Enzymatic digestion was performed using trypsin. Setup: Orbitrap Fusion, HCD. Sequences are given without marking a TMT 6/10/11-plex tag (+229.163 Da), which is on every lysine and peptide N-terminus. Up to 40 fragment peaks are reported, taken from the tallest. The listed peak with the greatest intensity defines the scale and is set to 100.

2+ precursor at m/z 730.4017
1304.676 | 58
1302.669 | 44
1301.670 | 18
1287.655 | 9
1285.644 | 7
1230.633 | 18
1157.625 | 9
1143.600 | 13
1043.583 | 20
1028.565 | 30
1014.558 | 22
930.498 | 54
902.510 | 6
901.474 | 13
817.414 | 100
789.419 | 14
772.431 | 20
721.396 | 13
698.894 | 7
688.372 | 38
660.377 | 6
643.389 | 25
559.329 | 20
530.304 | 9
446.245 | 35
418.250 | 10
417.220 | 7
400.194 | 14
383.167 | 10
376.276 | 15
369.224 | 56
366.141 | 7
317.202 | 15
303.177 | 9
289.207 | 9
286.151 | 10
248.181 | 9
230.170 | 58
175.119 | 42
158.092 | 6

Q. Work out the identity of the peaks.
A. 175.119 = y1; 303.177 = y2; 417.220 = y3; 530.304 = y4; 643.389 = y5; 772.431 = y6; 901.474 = y7; 1014.558 = y8; 1143.600 = y9; 317.202 = b1; 446.245 = b2; 559.329 = b3; 688.372 = b4; 817.414 = b5; 930.498 = b6; 1043.583 = b7; 1157.625 = b8; 158.092 = y1-NH3; 286.151 = y2-NH3; 400.194 = y3-NH3; 289.207 = a1; 418.250 = a2; 660.377 = a4; 789.419 = a5; 721.396 = p-H2O++; 230.170 = whole tag

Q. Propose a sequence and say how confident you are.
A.
#1 SELEEILNQR (firm, 99%)

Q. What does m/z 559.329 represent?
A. The annotation at m/z 559.329 is b3, which stands for the first 3 residues (SEL), charge 1+.

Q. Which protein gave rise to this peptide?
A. Disks large 1 tumor suppressor protein (dlg1, P31007), residues 145 to 154.

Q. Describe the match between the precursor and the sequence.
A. The calculated m/z equals 730.4013; accordingly, the error equals +0.5 ppm.